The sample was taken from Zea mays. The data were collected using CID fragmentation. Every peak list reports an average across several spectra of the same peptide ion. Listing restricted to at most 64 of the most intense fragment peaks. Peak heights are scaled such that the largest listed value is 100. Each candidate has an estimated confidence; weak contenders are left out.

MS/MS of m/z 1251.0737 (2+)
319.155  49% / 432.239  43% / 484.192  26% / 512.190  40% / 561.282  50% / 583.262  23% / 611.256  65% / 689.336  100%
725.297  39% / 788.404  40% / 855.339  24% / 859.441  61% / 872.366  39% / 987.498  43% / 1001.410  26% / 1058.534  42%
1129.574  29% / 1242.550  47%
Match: C[Carbamidomethyl]FGFVNFENADAAAQAVQELN[Deamidated]GK
Match probability: 0.99
Mods: carbamidomethylation on C1 and deamidation on N21 | Formula: C109H161N29O37S | Theoretical neutral mass: 2500.1329 Da | Matched intensity: 100%
Peak assignments:
319.155  49% (y3) / 432.239  43% (y4) / 484.192  26% (a4) / 512.190  40% (b4) / 561.282  50% (y5) / 583.262  23% (a5) / 611.256  65% (b5) / 689.336  100% (y6)
725.297  39% (b6) / 788.404  40% (y7) / 855.339  24% (b7-NH3) / 859.441  61% (y8) / 872.366  39% (b7) / 987.498  43% (y9) / 1001.410  26% (b8) / 1058.534  42% (y10)
1129.574  29% (y11) / 1242.550  47% (p-NH3^2+)